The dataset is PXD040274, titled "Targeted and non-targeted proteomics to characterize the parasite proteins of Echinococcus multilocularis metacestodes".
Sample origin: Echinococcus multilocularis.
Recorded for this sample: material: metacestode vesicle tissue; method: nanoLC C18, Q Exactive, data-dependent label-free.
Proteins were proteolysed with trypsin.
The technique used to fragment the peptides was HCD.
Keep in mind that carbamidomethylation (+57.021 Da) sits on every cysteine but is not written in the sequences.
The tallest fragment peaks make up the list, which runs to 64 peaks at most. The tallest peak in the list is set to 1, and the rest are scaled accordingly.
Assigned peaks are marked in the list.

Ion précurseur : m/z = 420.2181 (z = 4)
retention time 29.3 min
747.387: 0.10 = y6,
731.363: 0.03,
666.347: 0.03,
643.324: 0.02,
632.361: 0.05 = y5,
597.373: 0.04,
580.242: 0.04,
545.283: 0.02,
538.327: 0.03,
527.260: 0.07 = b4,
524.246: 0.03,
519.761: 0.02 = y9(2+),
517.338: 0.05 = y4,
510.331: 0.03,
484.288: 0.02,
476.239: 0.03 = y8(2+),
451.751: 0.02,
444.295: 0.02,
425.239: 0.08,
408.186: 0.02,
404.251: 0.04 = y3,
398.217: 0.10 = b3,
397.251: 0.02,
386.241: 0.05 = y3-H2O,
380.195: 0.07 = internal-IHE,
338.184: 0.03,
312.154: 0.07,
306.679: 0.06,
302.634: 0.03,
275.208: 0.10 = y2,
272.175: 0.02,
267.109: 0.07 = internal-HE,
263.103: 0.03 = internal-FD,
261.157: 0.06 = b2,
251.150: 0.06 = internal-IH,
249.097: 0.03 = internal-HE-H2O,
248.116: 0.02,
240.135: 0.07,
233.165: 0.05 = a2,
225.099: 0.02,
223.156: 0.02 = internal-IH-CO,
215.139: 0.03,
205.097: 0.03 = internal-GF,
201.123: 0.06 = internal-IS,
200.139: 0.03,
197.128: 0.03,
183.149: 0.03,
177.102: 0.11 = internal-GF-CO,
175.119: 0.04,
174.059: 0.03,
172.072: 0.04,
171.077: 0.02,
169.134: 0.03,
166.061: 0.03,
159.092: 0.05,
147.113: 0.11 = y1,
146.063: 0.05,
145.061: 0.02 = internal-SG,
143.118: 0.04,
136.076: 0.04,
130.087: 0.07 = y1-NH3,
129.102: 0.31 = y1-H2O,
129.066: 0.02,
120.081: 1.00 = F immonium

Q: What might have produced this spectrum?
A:
1. FIHEISGFDDLEKK	very high

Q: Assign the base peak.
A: m/z 120.081 = F immonium; the immonium ion of phenylalanine.

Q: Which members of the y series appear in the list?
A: y1, y2, y3, y4, y5, y6, y8 and y9.

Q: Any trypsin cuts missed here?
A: 1 left uncut: after K13.